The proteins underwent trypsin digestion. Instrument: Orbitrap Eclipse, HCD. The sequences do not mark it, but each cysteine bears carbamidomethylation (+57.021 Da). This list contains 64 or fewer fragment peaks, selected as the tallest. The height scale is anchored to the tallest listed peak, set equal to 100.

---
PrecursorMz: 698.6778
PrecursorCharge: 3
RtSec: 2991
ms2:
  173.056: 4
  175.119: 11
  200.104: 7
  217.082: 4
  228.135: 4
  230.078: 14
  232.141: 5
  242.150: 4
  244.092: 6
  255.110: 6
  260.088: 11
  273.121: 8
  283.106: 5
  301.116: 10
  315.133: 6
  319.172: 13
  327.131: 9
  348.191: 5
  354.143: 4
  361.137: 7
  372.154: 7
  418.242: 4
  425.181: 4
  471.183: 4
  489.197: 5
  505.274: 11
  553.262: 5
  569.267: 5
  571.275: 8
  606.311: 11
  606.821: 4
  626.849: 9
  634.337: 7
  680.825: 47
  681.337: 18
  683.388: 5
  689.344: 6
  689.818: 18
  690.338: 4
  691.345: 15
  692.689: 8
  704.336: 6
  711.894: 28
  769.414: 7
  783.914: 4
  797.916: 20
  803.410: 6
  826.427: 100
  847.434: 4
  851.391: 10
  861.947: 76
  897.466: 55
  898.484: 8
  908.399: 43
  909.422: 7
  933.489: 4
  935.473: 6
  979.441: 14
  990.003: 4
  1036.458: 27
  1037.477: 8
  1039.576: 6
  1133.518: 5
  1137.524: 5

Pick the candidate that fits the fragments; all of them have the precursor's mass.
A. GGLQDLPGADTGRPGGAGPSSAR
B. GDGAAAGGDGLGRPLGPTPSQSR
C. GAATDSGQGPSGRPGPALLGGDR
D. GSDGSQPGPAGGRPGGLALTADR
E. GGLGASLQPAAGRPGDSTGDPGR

Option B.

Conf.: confident, 99%
Explained peaks: 175.119 is y1; 626.849 is y12 2+; 683.388 is y13 2+; 711.894 is y14 2+; 769.414 is y15 2+; 797.916 is y16 2+; 826.427 is y17 2+; 861.947 is y18 2+; 897.466 is y19 2+; 173.056 is b2; 230.078 is b3; 301.116 is b4; 372.154 is b5; 283.106 is b4-H2O; 354.143 is b5-H2O; 425.181 is b6-H2O; 1037.477 is b13-H2O; 273.121 is a4; 692.689 is precursor-H2O 3+; 200.104 is int GAA; 228.135 is int GLG; 244.092 is int DGA; 315.133 is int DGAA